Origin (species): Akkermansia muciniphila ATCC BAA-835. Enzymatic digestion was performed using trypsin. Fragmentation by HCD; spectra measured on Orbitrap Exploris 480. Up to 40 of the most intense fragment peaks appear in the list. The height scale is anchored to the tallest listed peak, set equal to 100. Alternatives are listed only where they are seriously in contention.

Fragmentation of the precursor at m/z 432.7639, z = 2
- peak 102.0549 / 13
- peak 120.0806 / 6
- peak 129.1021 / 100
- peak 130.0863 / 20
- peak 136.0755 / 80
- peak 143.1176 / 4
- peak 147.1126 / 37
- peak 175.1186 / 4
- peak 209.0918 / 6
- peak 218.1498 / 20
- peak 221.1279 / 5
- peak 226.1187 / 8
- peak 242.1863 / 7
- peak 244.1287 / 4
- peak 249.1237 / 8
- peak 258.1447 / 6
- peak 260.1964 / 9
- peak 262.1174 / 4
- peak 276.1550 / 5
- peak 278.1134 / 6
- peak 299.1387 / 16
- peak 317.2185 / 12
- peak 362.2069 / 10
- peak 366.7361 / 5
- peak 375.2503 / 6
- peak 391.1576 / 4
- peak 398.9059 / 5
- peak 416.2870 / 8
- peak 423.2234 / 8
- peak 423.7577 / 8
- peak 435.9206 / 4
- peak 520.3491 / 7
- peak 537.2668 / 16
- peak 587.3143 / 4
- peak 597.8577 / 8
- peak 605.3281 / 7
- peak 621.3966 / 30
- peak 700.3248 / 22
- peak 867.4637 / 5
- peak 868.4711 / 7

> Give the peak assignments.
147.1126 (y1+ +K), 260.1964 (y2+ +I), 520.3491 (y4+ +FL), 621.3966 (y5+ +T), 375.2503 (y6++ +K), 244.1287 (b2+ +DK), 605.3281 (b5+ +TFL), 129.1021 (y1-H2O+), 130.0863 (y1-NH3+), 242.1863 (y2-H2O+), 366.7361 (y6-NH3++), 226.1187 (b2-H2O+), 587.3143 (b5-H2O+), 423.7577 (p-H2O++), 362.2069 (internal-TFL), 120.0806 (imm. F)

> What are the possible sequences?
1. DKTFLIK [0.99]

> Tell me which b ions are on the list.
b2 and b5.

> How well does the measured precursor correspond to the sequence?
That is an error of +1.8 ppm, since the calculated m/z is 432.7631.

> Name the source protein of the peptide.
Acetylglutamate kinase (argB, B2URE3), residues 27 to 33.